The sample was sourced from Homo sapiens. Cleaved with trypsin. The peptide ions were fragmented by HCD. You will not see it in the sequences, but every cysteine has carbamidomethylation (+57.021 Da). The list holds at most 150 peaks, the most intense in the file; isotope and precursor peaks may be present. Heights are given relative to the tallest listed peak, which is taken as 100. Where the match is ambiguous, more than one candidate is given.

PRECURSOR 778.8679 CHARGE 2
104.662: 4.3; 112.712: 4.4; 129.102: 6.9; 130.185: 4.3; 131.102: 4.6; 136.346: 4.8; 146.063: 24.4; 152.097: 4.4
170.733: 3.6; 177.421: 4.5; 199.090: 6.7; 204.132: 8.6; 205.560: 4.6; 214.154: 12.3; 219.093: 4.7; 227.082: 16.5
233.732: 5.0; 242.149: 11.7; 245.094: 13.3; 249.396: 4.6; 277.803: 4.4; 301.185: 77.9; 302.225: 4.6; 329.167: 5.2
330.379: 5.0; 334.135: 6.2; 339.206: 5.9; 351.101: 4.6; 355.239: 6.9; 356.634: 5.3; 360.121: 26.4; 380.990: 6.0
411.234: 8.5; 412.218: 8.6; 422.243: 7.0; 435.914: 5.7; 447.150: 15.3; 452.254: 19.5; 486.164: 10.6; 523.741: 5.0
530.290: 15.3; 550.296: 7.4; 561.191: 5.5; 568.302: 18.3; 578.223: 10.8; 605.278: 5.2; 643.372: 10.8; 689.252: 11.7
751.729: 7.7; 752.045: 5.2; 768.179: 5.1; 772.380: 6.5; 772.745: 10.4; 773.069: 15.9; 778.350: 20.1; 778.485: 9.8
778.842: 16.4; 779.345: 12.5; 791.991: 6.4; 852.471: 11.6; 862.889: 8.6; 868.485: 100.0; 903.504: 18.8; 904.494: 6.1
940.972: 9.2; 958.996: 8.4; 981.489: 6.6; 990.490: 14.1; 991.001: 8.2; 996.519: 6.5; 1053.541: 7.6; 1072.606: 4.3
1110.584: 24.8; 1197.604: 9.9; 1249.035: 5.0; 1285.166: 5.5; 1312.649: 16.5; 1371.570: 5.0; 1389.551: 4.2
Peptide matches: {"(ac)-MADSGGQPQLTQPGK": "high"}
Chemical formula: C64H105N19O24S | Mass error: -5.7 ppm | Cleavages seen: 9 of 14 | Protein: Protein NDRG2 (NDRG2, Q9UN36) | Position in protein: 288-302 | Taxon: Homo sapiens | Observed mass: 1555.721 Da | Order not fixed by the main ion series: M1-A2, P8-Q9, T11-Q12, G14-K15
Peak assignments: 129.102 y1-H2O; 146.063 a1; 204.132 y2; 214.154 int(QL-CO); 227.082 b2-H2O; 242.149 int(QL); 245.094 b2; 301.185 y3; 360.121 b3; 411.234 y4-H2O; 412.218 y4-NH3; 447.150 b4; 486.164 b5-H2O; 530.290 y5; 561.191 b6; 568.302 int(PQLTQ); 643.372 y6; 689.252 b7; 868.485 y8; 1110.584 y11; 1197.604 y12; 1312.649 y13